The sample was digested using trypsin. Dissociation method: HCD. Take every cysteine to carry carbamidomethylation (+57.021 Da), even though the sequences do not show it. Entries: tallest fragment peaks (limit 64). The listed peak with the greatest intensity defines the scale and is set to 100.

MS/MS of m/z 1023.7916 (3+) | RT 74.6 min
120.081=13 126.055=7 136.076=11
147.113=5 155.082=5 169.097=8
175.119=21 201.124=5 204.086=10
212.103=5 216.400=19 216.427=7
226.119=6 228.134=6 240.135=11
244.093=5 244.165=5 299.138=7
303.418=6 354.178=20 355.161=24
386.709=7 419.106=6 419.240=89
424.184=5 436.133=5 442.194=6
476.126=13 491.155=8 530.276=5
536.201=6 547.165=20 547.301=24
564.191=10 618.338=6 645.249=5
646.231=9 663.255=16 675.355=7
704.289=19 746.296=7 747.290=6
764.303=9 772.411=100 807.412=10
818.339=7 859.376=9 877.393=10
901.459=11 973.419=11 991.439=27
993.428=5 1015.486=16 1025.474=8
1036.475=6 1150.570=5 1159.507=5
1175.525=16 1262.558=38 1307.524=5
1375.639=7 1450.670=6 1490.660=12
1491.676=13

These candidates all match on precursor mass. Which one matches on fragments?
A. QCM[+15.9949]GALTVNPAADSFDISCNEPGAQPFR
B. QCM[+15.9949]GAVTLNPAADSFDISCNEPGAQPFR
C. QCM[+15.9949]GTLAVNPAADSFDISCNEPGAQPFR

B
Matched fragment ions of the b and y series: 18 for A, 20 for B and 17 for C.

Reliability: 99%
Fragment matches: 120.08 (immonium F), 155.08 (internal PG), 169.10 (internal PA), 175.12 (y1), 201.12 (internal VT), 212.10 (internal NP), 226.12 (internal QP), 228.13 (internal LN), 240.14 (internal PAA), 244.09 (internal NE), 354.18 (internal NPAA), 355.16 (internal PAAD), 386.71 (y7(2+)), 419.11 (b3-17), 419.24 (y3), 436.13 (b3), 442.19 (internal PAADS), 476.13 (b4-17), 491.16 (internal SCNE), 530.28 (y4-17), 547.17 (b5-17), 547.30 (y4), 564.19 (b5), 618.34 (y5), 645.25 (b6-18), 646.23 (b6-17), 663.26 (b6), 675.36 (y6), 746.30 (b7-18), 747.29 (b7-17), 764.30 (b7), 772.41 (y7), 859.38 (b8-18), 877.39 (b8), 901.46 (y8), 973.42 (b9-18), 991.44 (b9), 1015.49 (y9), 1159.51 (b11), 1175.53 (y10), 1262.56 (y11), 1375.64 (y12), 1490.66 (y13)